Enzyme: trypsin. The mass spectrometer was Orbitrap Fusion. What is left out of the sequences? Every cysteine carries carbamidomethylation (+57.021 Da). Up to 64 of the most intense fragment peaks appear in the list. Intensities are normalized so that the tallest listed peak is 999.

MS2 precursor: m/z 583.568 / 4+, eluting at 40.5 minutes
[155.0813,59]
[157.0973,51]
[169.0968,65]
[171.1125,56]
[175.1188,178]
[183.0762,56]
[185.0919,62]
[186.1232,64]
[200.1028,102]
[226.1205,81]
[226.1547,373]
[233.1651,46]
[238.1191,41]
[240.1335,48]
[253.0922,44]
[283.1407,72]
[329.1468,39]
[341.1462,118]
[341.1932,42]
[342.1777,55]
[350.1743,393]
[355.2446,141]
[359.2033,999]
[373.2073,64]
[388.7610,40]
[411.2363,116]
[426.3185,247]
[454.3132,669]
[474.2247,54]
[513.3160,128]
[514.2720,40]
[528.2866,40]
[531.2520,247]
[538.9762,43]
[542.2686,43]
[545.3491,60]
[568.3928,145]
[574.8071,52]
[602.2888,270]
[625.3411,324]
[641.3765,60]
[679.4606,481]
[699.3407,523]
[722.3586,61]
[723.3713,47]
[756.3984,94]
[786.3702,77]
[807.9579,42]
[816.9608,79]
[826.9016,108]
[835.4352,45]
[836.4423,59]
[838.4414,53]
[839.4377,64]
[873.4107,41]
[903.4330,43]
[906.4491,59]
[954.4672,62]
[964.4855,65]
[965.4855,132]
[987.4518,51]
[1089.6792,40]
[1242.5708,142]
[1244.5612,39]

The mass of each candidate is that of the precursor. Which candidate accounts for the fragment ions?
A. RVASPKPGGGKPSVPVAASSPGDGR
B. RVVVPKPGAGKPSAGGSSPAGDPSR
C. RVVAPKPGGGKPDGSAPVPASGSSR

B, sequence RVVVPKPGAGKPSAGGSSPAGDPSR. Matched b and y ions: 1 for A, 18 for B and 2 for C.

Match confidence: 99%
Matched peaks:
m/z 155.0813: int(PG)
m/z 157.0973: int(PS-CO)
m/z 169.0968: int(PA)
m/z 175.1188: y1
m/z 185.0919: int(PS)
m/z 186.1232: int(GK)
m/z 226.1205: int(PGA)
m/z 226.1547: int(PK)
m/z 283.1407: int(PGAG)
m/z 329.1468: int(GSSP)
m/z 341.1462: int(PAGD)
m/z 341.1932: y3-H2O
m/z 342.1777: y3-NH3
m/z 350.1743: y7 2+
m/z 355.2446: b3
m/z 359.2033: y3
m/z 388.7610: b7 2+
m/z 411.2363: int(PGAGK)
m/z 426.3185: a4
m/z 454.3132: b4
m/z 531.2520: y5
m/z 545.3491: b11 2+
m/z 602.2888: y6
m/z 679.4606: b6
m/z 699.3407: y7
m/z 786.3702: y8
m/z 807.9579: b18-H2O 2+
m/z 816.9608: b18 2+
m/z 826.9016: y19 2+
m/z 873.4107: y9
m/z 987.4518: y11
m/z 1089.6792: b11
m/z 1242.5708: y14